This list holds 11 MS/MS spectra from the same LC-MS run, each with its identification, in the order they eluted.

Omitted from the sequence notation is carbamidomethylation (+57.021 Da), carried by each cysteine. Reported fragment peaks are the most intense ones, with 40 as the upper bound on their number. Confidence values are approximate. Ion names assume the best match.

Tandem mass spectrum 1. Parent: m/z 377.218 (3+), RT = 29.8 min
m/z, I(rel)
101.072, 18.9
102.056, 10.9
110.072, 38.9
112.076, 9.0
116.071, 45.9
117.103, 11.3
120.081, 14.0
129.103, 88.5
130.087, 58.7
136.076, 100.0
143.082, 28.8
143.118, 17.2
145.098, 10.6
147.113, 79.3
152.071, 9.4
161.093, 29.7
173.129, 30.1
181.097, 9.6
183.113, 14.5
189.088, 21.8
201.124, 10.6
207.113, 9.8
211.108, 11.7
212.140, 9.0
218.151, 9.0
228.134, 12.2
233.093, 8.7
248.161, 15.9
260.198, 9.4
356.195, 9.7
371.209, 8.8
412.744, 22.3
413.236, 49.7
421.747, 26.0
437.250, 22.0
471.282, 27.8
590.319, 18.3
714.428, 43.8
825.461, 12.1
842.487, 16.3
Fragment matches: y_1 147.113 | y_2 260.198 | y_6 714.428 | y_7 842.487 | y_7++ 421.747 | y_8++ 471.282 | b_2 189.088 | y_1-H2O 129.103 | y_1-NH3 130.087 | y_7-NH3 825.461 | y_7-H2O++ 412.744 | y_7-NH3++ 413.236 | a_2 161.093 | int. TV-CO 173.129 | int. TV-H2O 183.113 | int. TV 201.124 | int. VQ 228.134 | Q immonium 101.072
Proposed sequence: STVQNSRPIK [99%]
Molecular formula: C47H84N16O16; Intensity explained: 57%; Precursor neutral mass: 1128.632 Da

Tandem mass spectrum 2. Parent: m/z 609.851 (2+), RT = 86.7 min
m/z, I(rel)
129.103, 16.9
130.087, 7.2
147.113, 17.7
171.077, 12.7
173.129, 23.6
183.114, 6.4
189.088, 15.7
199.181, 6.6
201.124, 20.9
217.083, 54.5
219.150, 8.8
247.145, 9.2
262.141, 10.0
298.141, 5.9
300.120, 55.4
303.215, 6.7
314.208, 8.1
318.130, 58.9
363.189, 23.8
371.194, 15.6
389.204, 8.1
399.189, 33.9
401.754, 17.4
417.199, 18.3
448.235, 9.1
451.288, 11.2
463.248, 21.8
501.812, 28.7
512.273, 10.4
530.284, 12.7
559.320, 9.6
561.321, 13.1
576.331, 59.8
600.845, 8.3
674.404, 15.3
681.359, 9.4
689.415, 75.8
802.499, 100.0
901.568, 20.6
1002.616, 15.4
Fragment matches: y_1 147.113 | y_2 303.215 | y_3 463.248 | y_4 576.331 | y_5 689.415 | y_6 802.499 | y_6++ 401.754 | y_7 901.568 | y_7++ 451.288 | y_8 1002.616 | y_8++ 501.812 | y_9++ 559.320 | b_2 217.083 | b_3 318.130 | b_4 417.199 | b_5 530.284 | y_1-H2O 129.103 | y_1-NH3 130.087 | b_3-H2O 300.120 | b_4-H2O 399.189 | b_5-H2O 512.273 | a_2 189.088 | a_4 389.204 | prec-H2O++ 600.845 | int. TV-CO 173.129 | int. TV-H2O 183.114 | int. TV 201.124 | int. TVL 314.208
Proposed sequence: TDTVLILCRK [99%]
Molecular formula: C52H95N15O16S; Intensity explained: 84%; Precursor neutral mass: 1217.687 Da

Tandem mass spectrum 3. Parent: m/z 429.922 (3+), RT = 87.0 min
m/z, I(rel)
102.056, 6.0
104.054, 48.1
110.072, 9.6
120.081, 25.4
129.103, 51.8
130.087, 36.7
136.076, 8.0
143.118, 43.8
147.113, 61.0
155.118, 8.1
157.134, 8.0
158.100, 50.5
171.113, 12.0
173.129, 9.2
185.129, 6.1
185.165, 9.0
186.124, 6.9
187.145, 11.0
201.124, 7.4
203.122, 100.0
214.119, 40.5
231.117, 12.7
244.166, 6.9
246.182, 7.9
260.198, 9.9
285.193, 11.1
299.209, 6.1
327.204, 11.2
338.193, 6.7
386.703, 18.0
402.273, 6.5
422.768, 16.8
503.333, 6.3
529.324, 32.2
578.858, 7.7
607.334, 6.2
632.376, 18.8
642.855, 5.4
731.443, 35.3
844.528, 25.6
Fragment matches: y_1 147.113 | y_2 246.182 | y_4 503.333 | y_5 632.376 | y_6 731.443 | y_7 844.528 | y_7++ 422.768 | y_10++ 529.324 | y_11++ 578.858 | b_2 231.117 | y_1-H2O 129.103 | y_1-NH3 130.087 | a_2 203.122 | int. TV-CO 173.129 | int. TV 201.124 | int. VGG 214.119 | int. GGVL 327.204 | E immonium 102.056 | M immonium 104.054
Proposed sequence: MVGGVLVERTVK [99%]
Molecular formula: C56H102N16O16S; Intensity explained: 66%; Precursor neutral mass: 1286.744 Da

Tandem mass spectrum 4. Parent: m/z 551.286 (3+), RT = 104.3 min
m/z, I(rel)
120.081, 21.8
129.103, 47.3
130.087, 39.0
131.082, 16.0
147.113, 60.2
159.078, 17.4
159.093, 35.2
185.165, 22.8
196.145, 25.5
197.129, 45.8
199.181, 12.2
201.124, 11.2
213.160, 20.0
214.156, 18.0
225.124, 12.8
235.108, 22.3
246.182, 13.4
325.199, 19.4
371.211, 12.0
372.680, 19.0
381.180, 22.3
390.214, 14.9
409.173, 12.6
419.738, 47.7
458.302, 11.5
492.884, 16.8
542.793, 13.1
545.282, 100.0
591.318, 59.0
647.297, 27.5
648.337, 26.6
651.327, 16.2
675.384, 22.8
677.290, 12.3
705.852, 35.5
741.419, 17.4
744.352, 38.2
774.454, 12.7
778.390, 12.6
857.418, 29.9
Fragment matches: y_1 147.113 | y_3 390.214 | y_5 647.297 | y_6 744.352 | y_6++ 372.680 | y_9++ 542.793 | y_10++ 591.318 | y_11++ 648.337 | y_12++ 705.852 | y_1-H2O 129.103 | y_1-NH3 130.087 | b_2-NH3 225.124 | b_7-NH3 778.390 | b_12-H2O++ 651.327 | a_2 214.156 | prec-H2O+++ 545.282 | int. PAR 325.199 | W immonium 159.093
Proposed sequence: QLDNPARIPPCGWK [99%]
Molecular formula: C73H114N22O20S; Intensity explained: 57%; Precursor neutral mass: 1650.836 Da

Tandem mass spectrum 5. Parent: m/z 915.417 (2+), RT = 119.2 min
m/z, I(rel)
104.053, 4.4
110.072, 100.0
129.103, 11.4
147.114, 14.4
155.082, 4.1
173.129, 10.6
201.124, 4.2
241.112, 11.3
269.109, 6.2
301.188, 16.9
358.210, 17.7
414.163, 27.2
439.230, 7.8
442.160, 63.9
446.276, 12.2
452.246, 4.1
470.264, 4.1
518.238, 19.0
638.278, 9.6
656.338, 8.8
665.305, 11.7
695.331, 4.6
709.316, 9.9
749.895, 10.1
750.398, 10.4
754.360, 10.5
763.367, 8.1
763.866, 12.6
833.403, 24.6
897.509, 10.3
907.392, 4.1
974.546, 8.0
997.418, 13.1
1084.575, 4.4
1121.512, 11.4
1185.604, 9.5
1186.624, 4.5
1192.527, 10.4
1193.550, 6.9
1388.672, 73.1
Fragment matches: y_1 147.114 | y_3 301.188 | y_4 358.210 | y_5 518.238 | y_6 665.305 | y_8 833.403 | y_11 1121.512 | y_12 1192.527 | y_14 1388.672 | y_15++ 763.367 | b_3 442.160 | b_5 638.278 | b_6 709.316 | b_9 997.418 | y_1-H2O 129.103 | y_15-H2O++ 754.360 | a_3 414.163 | int. GP 155.082 | int. MH-CO 241.112 | int. MH 269.109 | M immonium 104.053 | H immonium 110.072 | y_15++ M+1 763.866
Proposed sequence: (ac)-MMHPVASSNPAFCGPGK [99%]
Molecular formula: C78H120N22O23S3; Intensity explained: 80%; Precursor neutral mass: 1828.819 Da

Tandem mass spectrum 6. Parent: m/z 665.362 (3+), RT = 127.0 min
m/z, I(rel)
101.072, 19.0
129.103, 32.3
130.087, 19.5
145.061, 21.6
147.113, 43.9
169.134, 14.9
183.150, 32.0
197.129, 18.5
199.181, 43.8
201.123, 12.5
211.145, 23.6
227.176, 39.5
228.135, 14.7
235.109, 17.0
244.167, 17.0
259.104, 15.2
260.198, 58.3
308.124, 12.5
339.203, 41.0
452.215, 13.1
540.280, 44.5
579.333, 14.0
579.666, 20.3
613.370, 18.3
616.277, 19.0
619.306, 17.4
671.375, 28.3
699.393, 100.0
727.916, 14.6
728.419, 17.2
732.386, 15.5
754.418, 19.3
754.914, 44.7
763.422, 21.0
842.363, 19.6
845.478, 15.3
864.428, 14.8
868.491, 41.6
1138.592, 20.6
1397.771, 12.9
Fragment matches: y_1 147.113 | y_2 260.198 | y_12 1397.771 | y_12++ 699.393 | y_13++ 763.422 | y_15++ 868.491 | y_15+++ 579.333 | b_2 145.061 | b_3 259.104 | y_1-H2O 129.103 | y_1-NH3 130.087 | y_13-H2O++ 754.418 | y_13-NH3++ 754.914 | b_5-NH3 452.215 | int. PLQ 339.203 | Q immonium 101.072 | y_15+++ M+1 579.666
Proposed sequence: SGNPLQPVSIENRNLDLK [90%]
Molecular formula: C85H144N26O29; Intensity explained: 52%; Precursor neutral mass: 1993.064 Da

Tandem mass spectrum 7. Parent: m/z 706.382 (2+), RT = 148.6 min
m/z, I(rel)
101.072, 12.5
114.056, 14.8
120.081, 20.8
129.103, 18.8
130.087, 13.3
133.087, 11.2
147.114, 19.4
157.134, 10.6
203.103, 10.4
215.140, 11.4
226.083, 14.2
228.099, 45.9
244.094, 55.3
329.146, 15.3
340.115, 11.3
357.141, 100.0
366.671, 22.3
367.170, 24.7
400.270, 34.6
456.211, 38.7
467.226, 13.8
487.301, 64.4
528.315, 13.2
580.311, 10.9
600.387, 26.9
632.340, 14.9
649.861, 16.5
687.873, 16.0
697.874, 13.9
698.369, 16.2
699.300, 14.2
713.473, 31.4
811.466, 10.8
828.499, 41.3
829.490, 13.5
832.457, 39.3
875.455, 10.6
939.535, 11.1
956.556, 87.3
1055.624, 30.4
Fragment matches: y_1 147.114 | y_3 400.270 | y_4 487.301 | y_5 600.387 | y_6 713.473 | y_7 828.499 | y_8 956.556 | y_9 1055.624 | y_9++ 528.315 | y_11++ 649.861 | b_1 114.056 | b_2 228.099 | b_3 357.141 | b_4 456.211 | b_6 699.300 | y_1-H2O 129.103 | y_1-NH3 130.087 | y_7-NH3 811.466 | y_8-NH3 939.535 | b_3-NH3 340.115 | a_3 329.146 | prec-NH3++ 697.874 | int. NE-H2O 226.083 | int. NE 244.094 | Q immonium 101.072 | prec-NH3++ M+1 698.369
Proposed sequence: (ac)-ANEVQDLLSPRK [99%]
Molecular formula: C60H102N18O21; Intensity explained: 77%; Precursor neutral mass: 1410.749 Da

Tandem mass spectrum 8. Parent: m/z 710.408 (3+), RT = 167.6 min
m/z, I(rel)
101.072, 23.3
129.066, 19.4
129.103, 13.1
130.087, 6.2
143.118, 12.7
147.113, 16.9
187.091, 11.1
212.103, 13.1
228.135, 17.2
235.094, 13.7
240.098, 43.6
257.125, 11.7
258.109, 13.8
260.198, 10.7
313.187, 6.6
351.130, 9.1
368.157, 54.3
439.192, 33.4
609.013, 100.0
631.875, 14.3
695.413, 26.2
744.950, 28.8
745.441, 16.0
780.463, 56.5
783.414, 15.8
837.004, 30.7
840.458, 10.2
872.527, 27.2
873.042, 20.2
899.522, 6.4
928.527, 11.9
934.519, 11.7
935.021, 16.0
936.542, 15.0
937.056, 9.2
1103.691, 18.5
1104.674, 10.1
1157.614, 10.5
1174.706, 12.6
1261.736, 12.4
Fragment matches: y_1 147.113 | y_2 260.198 | y_10 1103.691 | y_11 1174.706 | y_12 1261.736 | y_13++ 695.413 | y_14++ 744.950 | y_15++ 780.463 | y_16++ 837.004 | y_17++ 872.527 | y_18++ 936.542 | b_2 258.109 | y_1-H2O 129.103 | y_1-NH3 130.087 | b_2-H2O 240.098 | b_3-H2O 368.157 | b_4-H2O 439.192 | int. VQ 228.135 | int. QQ 257.125 | int. QAL 313.187 | Q immonium 101.072
Proposed sequence: EQQALAVQSATTTLSALRLK [99%]
Molecular formula: C91H161N27O31; Intensity explained: 59%; Precursor neutral mass: 2128.202 Da

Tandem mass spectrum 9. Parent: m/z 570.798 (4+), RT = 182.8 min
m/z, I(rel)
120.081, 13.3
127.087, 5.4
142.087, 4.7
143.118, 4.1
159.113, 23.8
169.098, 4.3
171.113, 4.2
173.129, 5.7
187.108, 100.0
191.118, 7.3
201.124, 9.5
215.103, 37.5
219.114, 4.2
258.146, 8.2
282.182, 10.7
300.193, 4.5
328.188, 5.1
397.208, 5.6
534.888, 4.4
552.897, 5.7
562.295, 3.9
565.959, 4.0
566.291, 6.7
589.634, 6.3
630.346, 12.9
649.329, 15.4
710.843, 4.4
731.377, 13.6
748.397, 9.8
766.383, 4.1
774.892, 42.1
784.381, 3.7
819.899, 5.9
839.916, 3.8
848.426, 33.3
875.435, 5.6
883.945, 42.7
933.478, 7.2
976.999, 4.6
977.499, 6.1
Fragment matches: y_4+++ 169.098 | y_5 562.295 | y_6 649.329 | y_7 748.397 | y_11++ 630.346 | y_13++ 731.377 | y_14++ 774.892 | y_15++ 848.426 | y_15+++ 565.959 | y_16++ 883.945 | y_16+++ 589.634 | y_17++ 933.478 | y_18++ 976.999 | b_2 215.103 | b_3 328.188 | y_14-NH3++ 766.383 | y_15-NH3++ 839.916 | y_16-NH3++ 875.435 | b_4-H2O 397.208 | a_2 187.108 | a_3 300.193 | prec-H2O++++ 566.291 | int. VA-CO 143.118 | int. VA 171.113 | int. LS-CO 173.129 | int. AF-CO 191.118 | int. LS 201.124 | int. AF 219.114 | int. SVA 258.146 | F immonium 120.081 | y_18++ M+1 977.499
Proposed sequence: DVLSVAFSSDNRQIVSGSRDK [99%]
Molecular formula: C95H158N30O35; Intensity explained: 86%; Precursor neutral mass: 2279.163 Da

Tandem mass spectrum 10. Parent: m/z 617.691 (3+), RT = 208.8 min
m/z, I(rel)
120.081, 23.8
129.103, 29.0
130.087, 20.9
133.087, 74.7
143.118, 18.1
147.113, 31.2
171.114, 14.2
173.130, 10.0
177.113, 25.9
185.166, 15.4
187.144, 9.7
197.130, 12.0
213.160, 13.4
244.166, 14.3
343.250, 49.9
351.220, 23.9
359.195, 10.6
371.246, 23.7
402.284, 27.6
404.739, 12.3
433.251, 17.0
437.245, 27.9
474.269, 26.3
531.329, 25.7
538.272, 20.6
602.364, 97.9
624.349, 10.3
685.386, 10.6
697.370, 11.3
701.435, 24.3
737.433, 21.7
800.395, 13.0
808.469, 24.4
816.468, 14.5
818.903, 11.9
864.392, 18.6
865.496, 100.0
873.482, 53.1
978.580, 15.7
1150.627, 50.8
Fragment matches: y_1 147.113 | y_3 402.284 | y_4 531.329 | y_5 602.364 | y_6 701.435 | y_6++ 351.220 | y_7 816.468 | y_8 873.482 | y_8++ 437.245 | b_6 624.349 | b_7 737.433 | b_8 808.469 | b_8++ 404.739 | b_9 865.496 | b_9++ 433.251 | b_10 978.580 | b_12 1150.627 | y_1-H2O 129.103 | y_1-NH3 130.087 | a_2 197.130 | int. GL-CO 143.118 | int. GL 171.114
Proposed sequence: (pyro)-QISVRGLAGLGDVAEVRK [99%]
Molecular formula: C80H139N25O25; Intensity explained: 64%; Precursor neutral mass: 1850.051 Da

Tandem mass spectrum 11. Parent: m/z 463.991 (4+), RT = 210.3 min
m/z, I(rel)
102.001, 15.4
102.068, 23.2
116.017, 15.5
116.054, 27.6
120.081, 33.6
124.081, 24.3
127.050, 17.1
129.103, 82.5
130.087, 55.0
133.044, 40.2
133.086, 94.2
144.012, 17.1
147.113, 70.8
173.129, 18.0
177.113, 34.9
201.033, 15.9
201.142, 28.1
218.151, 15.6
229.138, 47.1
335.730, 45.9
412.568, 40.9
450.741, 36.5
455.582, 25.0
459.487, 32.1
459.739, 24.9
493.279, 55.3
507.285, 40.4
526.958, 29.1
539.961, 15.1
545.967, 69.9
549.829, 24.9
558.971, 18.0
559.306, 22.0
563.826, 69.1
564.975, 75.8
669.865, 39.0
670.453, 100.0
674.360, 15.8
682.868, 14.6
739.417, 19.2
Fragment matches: y_1 147.113 | y_10+++ 412.568 | y_11++ 682.868 | y_11+++ 455.582 | y_12++ 739.417 | y_12+++ 493.279 | y_13+++ 526.958 | y_14+++ 545.967 | y_15+++ 564.975 | y_1-H2O 129.103 | y_1-NH3 130.087 | y_11-NH3++ 674.360 | a_1 133.044 | prec-H2O++++ 459.487 | prec-NH3++++ 459.739 | F immonium 120.081
Proposed sequence: CGGTLEERAQRLFSTK [90%]
Molecular formula: C77H129N25O26S; Intensity explained: 46%; Precursor neutral mass: 1851.935 Da

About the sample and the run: The sample analysed here came from Homo sapiens. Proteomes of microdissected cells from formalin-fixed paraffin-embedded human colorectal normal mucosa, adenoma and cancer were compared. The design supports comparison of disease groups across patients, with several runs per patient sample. Experimental condition: material: colorectal tissue, microdissected cells (FFPE); clinical group: cancer. Enzyme: trypsin. Fragmented using HCD.